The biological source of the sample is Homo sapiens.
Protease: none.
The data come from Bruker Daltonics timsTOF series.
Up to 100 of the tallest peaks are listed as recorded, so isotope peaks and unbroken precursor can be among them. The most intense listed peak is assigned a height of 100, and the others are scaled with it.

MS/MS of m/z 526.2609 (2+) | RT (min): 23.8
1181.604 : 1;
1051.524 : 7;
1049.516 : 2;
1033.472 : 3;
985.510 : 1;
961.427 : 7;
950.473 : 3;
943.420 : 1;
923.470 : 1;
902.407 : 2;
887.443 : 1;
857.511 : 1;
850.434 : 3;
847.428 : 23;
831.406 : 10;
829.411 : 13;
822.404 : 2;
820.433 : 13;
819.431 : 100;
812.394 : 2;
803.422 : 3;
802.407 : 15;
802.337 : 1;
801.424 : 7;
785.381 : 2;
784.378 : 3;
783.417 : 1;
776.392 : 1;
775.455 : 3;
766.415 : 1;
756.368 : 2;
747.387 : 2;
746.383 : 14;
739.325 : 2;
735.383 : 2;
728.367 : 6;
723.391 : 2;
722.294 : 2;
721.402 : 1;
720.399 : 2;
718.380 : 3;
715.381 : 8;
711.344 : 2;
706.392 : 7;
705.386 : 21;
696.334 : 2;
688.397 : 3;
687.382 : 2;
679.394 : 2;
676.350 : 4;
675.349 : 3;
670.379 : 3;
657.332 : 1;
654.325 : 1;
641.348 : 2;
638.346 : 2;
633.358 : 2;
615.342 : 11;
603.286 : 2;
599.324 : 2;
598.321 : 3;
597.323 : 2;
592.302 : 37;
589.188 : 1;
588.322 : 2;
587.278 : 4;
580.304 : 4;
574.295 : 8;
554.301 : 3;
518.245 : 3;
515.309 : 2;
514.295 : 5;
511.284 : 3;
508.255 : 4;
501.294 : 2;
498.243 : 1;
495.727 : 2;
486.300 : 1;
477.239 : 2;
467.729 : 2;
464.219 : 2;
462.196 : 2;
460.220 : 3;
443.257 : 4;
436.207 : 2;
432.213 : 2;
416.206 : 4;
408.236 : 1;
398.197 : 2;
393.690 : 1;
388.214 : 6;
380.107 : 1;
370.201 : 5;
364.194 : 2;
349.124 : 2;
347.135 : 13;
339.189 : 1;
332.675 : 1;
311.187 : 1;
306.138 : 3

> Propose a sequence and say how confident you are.
TMNIKSATW
Confidence in the match: 0.99

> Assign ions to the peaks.
m/z 306.138: y2
m/z 347.135: b3
m/z 388.214: internal-KSAT
m/z 443.257: internal-NIKS
m/z 460.220: b4
m/z 464.219: y4
m/z 574.295: y5-H2O
m/z 588.322: b5
m/z 592.302: y5
m/z 657.332: b6-H2O
m/z 675.349: b6
m/z 687.382: y6-H2O
m/z 705.386: y6
m/z 706.392: y6 isotope
m/z 718.380: a7
m/z 728.367: b7-H2O
m/z 746.383: b7
m/z 747.387: b7 isotope
m/z 801.424: y7-H2O
m/z 802.407: y7-NH3
m/z 803.422: y7-NH3 isotope
m/z 819.431: y7
m/z 820.433: y7 isotope
m/z 829.411: b8-H2O
m/z 847.428: b8
m/z 950.473: y8
m/z 1051.524: prec